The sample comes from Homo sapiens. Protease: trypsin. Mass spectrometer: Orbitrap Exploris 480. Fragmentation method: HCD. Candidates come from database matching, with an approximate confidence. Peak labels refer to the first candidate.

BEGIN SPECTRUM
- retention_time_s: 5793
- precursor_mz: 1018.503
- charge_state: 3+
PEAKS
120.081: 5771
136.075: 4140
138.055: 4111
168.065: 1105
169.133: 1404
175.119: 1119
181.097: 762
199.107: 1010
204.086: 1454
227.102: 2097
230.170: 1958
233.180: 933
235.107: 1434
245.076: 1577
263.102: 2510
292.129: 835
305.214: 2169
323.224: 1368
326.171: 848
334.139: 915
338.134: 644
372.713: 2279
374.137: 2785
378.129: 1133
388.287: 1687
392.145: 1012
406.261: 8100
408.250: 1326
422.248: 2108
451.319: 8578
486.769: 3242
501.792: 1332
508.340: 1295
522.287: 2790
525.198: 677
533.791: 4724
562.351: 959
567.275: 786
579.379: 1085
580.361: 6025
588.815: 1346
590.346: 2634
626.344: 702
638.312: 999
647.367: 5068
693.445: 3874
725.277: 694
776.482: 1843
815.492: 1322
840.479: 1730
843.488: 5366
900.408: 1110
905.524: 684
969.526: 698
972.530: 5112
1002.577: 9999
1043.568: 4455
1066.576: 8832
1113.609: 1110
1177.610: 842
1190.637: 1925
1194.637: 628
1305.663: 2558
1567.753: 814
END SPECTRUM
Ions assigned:
120.081 imm(F)
136.075 imm(Y)
199.107 int. PE-CO
227.102 int. PE
235.107 int. FD-CO
245.076 int. DE
263.102 int. FD
292.129 int. YQ
305.214 tag ion
326.171 int. PVE
334.139 int. AFD
374.137 int. PEM(+15.99)
378.129 int. DFD
392.145 int. FDE
406.261 b1
451.319 y1
501.792 y6-CH4SO²⁺
525.198 int. FDFD
533.791 y6²⁺
562.351 a3
567.275 int. PSGPVE
580.361 y2
588.815 y7-H2O²⁺
590.346 b3
647.367 b4
693.445 y3
776.482 y4-CH4SO
815.492 a6
840.479 y4
843.488 b6
905.524 y5-CH4SO
969.526 y5
972.530 b7
1002.577 y6-CH4SO
1043.568 b8
1066.576 y6
1177.610 y7-NH3
1190.637 b9
1194.637 y7
1305.663 b10
1567.753 b12
Ranked matches:
* (+304.21)-TPSGPVEAFDFDEYQPEM(+15.99)LEK(+304.21) 0.99
Modified residues: a TMTpro tag on the N-terminus, oxidation on M18 and a TMTpro tag on K21
Elemental formula: C125[13C]14H207N25[15N]4O45S
Monoisotopic mass: 3052.4873 Da
Cleavages seen: 16 of 20
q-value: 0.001
Species: Homo sapiens
Measured neutral mass: 3052.487 Da